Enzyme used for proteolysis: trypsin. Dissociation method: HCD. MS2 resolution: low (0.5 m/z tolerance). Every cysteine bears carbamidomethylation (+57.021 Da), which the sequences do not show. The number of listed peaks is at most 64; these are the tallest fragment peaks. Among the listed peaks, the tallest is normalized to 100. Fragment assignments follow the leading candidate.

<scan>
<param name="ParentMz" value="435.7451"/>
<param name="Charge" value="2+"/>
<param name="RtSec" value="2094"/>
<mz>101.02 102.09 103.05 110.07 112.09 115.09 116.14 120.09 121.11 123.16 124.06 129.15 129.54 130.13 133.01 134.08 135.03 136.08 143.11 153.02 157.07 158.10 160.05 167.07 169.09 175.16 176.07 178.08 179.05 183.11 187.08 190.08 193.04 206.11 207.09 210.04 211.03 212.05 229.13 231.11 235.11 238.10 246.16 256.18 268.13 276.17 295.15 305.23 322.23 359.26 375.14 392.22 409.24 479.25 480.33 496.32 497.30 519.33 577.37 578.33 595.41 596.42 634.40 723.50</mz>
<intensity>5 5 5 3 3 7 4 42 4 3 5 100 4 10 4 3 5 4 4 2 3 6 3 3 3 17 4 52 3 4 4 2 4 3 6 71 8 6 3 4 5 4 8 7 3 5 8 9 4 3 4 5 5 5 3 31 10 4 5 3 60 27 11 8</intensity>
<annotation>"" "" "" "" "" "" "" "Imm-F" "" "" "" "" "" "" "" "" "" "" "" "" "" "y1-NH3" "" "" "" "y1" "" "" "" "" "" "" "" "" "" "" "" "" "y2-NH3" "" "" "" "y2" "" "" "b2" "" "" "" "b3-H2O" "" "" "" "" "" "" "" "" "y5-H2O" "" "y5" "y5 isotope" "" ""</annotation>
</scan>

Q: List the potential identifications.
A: KFTTFAR, 85%

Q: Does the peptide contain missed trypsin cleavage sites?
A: Missed sites: 1, after K1.